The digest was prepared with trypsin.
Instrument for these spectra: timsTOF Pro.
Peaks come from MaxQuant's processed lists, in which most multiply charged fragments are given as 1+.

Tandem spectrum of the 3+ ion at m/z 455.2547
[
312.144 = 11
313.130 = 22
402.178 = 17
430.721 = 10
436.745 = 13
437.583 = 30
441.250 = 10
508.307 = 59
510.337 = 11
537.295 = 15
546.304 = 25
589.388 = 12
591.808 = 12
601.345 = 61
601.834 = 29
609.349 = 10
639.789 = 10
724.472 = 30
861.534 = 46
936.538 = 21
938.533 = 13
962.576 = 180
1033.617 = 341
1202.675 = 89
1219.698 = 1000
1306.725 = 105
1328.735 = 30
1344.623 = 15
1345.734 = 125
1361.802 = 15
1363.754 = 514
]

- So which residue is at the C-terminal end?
  Lysine, symbol K.

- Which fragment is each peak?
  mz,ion
510.337,y4
724.472,y5
861.534,y6
962.576,y7
1033.617,y8
1219.698,y9
1306.725,y10
402.178,b4
508.307,y8-H2O++
1202.675,y9-NH3
601.345,y9-H2O++
601.834,y9-NH3++
313.130,b3-H2O
1363.754,precursor

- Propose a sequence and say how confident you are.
  1. GSWATHK[+86.0368]LLHK - 90%

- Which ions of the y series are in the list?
  y4, y5, y6, y7, y8, y9 and y10.